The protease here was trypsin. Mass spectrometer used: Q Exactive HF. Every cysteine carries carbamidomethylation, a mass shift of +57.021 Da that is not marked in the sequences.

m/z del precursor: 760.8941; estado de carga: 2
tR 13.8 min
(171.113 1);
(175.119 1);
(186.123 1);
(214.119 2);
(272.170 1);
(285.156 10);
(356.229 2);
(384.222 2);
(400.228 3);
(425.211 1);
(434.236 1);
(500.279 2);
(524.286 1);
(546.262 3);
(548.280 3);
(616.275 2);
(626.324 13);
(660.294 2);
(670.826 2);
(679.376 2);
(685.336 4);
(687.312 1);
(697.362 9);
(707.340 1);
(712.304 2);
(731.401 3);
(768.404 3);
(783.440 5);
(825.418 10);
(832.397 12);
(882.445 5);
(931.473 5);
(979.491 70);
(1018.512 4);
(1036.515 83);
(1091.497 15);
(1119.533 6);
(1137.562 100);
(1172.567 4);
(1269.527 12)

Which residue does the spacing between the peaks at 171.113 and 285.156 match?
The gap amounts to 114.043; the matching residue is asparagine (N) at residue mass 114.043.

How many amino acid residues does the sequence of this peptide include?
The peptide has 17 residues.

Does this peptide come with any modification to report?
No reportable modification.

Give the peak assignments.
175.119 -> y1+; 272.170 -> y2+; 400.228 -> y4+; 626.324 -> y6+; 697.362 -> y7+; 768.404 -> y8+; 825.418 -> y9+; 882.445 -> y10+; 979.491 -> y11+; 1036.515 -> y12+; 1137.562 -> y13+; 171.113 -> b2+; 285.156 -> b3+; 384.222 -> b4+; 1018.512 -> y12-H2O+; 524.286 -> b6-H2O+; 356.229 -> a4+; 186.123 -> internal VN-CO; 214.119 -> internal VN

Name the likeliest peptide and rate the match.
{"AVNVTGPGGAAPEGAPR": "very strong"}

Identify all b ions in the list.
b2, b3 and b4.

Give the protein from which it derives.
Putative nucleic acid binding protein (Nab1, Q8GV23), residues 67 to 83.

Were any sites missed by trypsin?
The peptide contains none.